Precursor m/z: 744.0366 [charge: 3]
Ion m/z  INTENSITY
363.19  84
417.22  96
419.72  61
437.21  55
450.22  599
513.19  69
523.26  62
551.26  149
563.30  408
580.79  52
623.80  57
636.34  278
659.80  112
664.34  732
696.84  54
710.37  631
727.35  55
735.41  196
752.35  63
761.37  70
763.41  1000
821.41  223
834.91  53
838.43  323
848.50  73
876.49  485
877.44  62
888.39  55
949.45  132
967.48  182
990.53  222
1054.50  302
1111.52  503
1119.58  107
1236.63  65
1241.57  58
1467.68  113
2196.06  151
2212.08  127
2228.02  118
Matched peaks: [(363.19, "y_3"), (419.72, "y_7++"), (437.21, "b_4"), (450.22, "y_4"), (523.26, "a_5"), (551.26, "b_5"), (563.30, "y_5"), (623.80, "b_12-NH3++"), (636.34, "a_6"), (664.34, "b_6"), (696.84, "b_13++"), (710.37, "y_6"), (735.41, "a_7"), (752.35, "b_14-NH3++"), (763.41, "b_7"), (821.41, "y_7-NH3"), (838.43, "y_7"), (848.50, "a_8"), (876.49, "b_8"), (949.45, "y_8-H2O"), (967.48, "y_8"), (990.53, "b_9"), (1054.50, "y_9"), (1111.52, "y_10"), (1119.58, "b_10")]
ID: LGEHNIVLNEGSEQFISSEK (confidence 99%)
Theoretical neutral mass: 2229.0913 Da; Precursor mass error: -1.5 ppm; Matched intensity: 85%; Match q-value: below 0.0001; Precursor neutral mass: 2229.088 Da; Order not fixed by the main ion series: L1-H4, S18-K20

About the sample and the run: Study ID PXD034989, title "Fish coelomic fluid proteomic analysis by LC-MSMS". The protease used was trypsin. What were the spectra measured on? timsTOF Pro.